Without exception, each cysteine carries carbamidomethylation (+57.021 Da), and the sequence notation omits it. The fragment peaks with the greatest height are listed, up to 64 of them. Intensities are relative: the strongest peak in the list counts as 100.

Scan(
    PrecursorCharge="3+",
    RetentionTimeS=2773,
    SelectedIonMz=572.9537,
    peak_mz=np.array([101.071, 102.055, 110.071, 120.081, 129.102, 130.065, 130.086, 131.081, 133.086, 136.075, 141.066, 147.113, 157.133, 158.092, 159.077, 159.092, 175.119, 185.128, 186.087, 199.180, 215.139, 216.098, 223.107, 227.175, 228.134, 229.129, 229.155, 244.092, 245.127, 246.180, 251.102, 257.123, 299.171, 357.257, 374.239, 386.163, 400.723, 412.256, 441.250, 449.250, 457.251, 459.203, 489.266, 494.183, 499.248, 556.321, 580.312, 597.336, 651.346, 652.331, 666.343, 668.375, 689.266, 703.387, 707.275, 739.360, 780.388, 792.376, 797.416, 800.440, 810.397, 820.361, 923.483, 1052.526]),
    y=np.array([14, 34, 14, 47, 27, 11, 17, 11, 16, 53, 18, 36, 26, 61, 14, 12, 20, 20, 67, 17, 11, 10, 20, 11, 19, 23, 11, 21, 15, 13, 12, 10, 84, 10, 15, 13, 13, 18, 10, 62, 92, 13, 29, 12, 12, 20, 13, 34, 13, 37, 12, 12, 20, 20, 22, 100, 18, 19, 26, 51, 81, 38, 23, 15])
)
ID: DFHGSYLPPFVPGQR
Confidence in the match: 0.99
Backbone bonds with an ion: 7 of 14
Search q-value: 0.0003
Assigned peaks: immonium Q = 101.071, immonium H = 110.071, immonium F = 120.081, immonium Y = 136.075, y1-NH3+ = 158.092, y1+ = 175.119, y4++ = 229.129, y7++ = 400.723, int(PPFV) = 441.250, y8++ = 449.250, y4+ = 457.251, y5+ = 556.321, b6-H2O+ = 689.266, y6+ = 703.387, b6+ = 707.275, y7+ = 800.440, b7+ = 820.361

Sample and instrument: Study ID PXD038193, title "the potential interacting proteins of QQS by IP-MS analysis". Source species: Arabidopsis thaliana. Sample conditions: material: anthers; time: flower stage 12-15; genotype: QQS overexpression (35S:QQS-Flag); extract: anti-FLAG immunoprecipitation. Enzymatic digestion was performed using trypsin. Tandem mass spectra were obtained on LTQ by means of HCD fragmentation.